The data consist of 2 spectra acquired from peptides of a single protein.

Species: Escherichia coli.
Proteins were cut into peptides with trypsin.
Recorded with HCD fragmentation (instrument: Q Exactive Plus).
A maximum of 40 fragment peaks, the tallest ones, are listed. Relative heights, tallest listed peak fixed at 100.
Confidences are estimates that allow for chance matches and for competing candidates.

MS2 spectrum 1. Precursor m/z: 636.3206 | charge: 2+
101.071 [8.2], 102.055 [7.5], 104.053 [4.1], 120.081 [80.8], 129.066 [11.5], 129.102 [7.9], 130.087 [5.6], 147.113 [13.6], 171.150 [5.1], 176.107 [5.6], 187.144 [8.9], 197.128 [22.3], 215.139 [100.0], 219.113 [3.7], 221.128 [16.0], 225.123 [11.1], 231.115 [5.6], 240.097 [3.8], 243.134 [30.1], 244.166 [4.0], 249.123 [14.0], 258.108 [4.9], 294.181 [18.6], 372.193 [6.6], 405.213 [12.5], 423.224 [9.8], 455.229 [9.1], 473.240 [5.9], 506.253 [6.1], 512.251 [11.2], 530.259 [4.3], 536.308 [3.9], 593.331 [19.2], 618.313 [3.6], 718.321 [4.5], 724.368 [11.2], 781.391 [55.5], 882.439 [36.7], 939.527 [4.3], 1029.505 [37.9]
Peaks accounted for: 147.113 -> y(1) +K | 294.181 -> y(2) +F | 423.224 -> y(3) +E | 536.308 -> y(4) +I | 593.331 -> y(5) +G | 724.368 -> y(6) +M | 781.391 -> y(7) +G | 882.439 -> y(8) +T | 1029.505 -> y(9) +F | 243.134 -> b(2) +EI | 129.102 -> y(1)-H2O | 130.087 -> y(1)-NH3 | 405.213 -> y(3)-H2O | 506.253 -> y(9)-H2O²⁺ | 225.123 -> b(2)-H2O | 372.193 -> b(3)-H2O | 473.240 -> b(4)-H2O | 530.259 -> b(5)-H2O | 718.321 -> b(7)-H2O | 102.055 -> a(1) | 215.139 -> a(2) | 221.128 -> int. FT-CO | 249.123 -> int. FT | 104.053 -> Imm-M | 120.081 -> Imm-F
Candidate sequences:
1. EIFTGMGIEFK - 99%

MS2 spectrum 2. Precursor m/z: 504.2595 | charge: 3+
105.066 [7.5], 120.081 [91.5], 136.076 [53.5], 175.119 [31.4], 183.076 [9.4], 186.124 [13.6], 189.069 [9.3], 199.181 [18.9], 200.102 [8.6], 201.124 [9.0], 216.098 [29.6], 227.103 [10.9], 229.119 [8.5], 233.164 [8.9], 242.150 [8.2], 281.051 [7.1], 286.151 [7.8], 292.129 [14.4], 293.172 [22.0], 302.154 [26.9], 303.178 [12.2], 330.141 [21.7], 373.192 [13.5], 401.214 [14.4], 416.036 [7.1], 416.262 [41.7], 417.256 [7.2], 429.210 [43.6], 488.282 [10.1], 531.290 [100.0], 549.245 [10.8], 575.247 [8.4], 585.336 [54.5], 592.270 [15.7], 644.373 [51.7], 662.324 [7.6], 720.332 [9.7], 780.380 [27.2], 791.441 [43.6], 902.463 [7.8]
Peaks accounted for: 175.119 -> y(1) +R | 303.178 -> y(2) +Q | 416.262 -> y(3) +L | 531.290 -> y(4) +D | 644.373 -> y(5) +I | 791.441 -> y(6) +F | 216.098 -> b(2) +SQ | 330.141 -> b(3) +N | 429.210 -> b(4) +V | 592.270 -> b(5) +Y | 720.332 -> b(6) +Q | 286.151 -> y(2)-NH3 | 575.247 -> b(5)-NH3 | 401.214 -> a(4) | 201.124 -> int. ID-CO | 229.119 -> int. ID | 242.150 -> int. LQ | 292.129 -> int. YQ | 120.081 -> Imm-F | 136.076 -> Imm-Y
Candidate sequences:
1. SQNVYQFIDLQR - 99%

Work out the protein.
Glutamate synthase [NADPH] small chain (gltD, P09832).

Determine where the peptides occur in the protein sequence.
SQNVYQFIDLQR (2-13), EIFTGMGIEFK (204-214).

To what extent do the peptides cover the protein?
The coverage comes to 23 of 472 residues, or 5%.